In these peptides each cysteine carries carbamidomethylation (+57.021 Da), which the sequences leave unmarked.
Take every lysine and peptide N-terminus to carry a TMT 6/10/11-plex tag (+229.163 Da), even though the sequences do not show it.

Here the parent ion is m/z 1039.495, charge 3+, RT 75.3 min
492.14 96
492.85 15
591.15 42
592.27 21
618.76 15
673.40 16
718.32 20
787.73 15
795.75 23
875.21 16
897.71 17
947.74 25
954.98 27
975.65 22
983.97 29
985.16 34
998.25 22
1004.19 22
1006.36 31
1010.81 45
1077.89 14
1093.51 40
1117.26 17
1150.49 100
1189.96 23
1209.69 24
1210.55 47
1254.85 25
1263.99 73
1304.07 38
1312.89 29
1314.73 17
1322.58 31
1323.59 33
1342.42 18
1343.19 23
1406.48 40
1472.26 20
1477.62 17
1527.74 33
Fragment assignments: 492.14 = y3, 591.15 = y4, 1209.69 = y9, 1322.58 = y10, 983.97 = y16^2, 1150.49 = b8, 795.75 = b12^2, 897.71 = b14^2, 1263.99 = b20^2, 1312.89 = b21^2, 1406.48 = b22^2, 1189.96 = y20-H2O^2, 1304.07 = b21-H2O^2, 592.27 = y4 13C
Match: PVYMLDSDPDNNGFINEDFIVWMR 60%; alternatively anything else 40%

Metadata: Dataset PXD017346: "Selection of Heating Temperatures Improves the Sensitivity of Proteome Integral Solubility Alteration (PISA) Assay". The sample analysed here came from Homo sapiens. Experimental condition: material: cell line lysate. Digestion protease: trypsin. Fragmentation was carried out by CID, with Orbitrap Fusion as the instrument. MS2 resolution: low (0.5 m/z tolerance).